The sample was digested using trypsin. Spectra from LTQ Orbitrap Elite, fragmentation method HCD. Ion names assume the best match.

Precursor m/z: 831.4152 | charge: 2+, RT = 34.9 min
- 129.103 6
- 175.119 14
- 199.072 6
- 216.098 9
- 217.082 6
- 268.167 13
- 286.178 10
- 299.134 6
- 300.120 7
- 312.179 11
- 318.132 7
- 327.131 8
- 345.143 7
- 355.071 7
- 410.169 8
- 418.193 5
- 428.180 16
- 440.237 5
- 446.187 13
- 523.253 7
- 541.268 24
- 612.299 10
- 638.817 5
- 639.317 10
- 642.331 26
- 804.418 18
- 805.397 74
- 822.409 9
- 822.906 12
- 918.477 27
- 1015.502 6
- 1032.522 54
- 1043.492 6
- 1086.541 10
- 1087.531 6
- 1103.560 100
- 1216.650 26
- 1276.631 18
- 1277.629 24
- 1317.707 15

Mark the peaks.
m/z 175.119: y1
m/z 312.179: y2
m/z 440.237: y3
m/z 642.331: y5
m/z 805.397: y6
m/z 918.477: y7
m/z 1032.522: y8
m/z 1103.560: y9
m/z 1216.650: y10
m/z 1317.707: y11
m/z 216.098: b3
m/z 345.143: b4
m/z 446.187: b5
m/z 1015.502: y8-NH3
m/z 1086.541: y9-NH3
m/z 327.131: b4-H2O
m/z 428.180: b5-H2O
m/z 541.268: b6-H2O
m/z 612.299: b7-H2O
m/z 418.193: a5
m/z 822.409: prec-H2O++
m/z 822.906: prec-NH3++
m/z 199.072: internal SE-H2O
m/z 217.082: internal SE
m/z 268.167: internal TIA-H2O
m/z 286.178: internal TIA
m/z 300.120: internal SET-H2O
m/z 318.132: internal SET

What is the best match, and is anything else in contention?
GASETIANIYTTQHR
Chance of being right: 99%

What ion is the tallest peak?
m/z 1103.560 is y9: the last 9 residues (ANIYTTQHR), charge 1+.